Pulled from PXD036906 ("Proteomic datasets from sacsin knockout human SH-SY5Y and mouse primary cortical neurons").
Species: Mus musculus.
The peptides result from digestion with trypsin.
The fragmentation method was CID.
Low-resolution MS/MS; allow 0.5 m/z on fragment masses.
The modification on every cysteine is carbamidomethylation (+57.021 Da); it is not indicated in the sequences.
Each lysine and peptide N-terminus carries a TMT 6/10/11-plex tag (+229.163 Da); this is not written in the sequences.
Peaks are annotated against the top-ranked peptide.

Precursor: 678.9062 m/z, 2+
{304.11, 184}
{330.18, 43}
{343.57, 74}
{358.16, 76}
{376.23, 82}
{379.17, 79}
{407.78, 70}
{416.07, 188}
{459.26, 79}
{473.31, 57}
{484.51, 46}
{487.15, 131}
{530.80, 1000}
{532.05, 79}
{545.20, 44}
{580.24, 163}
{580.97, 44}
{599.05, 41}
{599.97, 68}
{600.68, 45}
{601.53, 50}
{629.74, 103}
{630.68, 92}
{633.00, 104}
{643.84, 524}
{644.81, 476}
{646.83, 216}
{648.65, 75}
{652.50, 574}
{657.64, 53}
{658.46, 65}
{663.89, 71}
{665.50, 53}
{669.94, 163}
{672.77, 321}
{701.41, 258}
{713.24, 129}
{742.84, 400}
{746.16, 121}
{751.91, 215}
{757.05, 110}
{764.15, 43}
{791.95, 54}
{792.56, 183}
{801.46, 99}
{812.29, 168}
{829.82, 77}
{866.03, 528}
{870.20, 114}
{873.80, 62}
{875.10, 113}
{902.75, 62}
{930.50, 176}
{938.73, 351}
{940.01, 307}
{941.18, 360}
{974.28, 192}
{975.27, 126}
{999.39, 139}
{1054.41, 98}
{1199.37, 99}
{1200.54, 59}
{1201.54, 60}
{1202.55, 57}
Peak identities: 416.07 -> y3 | 545.20 -> y4 | 379.17 -> y6^2+ | 999.39 -> y8 | 358.16 -> b1 | 487.15 -> b2 | 713.24 -> b4 | 812.29 -> b5 | 1054.41 -> b7 | 330.18 -> a1 | 669.94 -> prec-H2O^2+
Best candidate: QELLVEIQR
Reliability: 99%
Modified residues: only the fixed ones
Formula: C57[13C]4H106N15[15N]O18
Error: +0.2 ppm
Intensity explained: 12%
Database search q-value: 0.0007
Protein's organism: Mus musculus
Neutral mass: 1355.798 Da
Residues whose order the peaks leave open: Q8-R9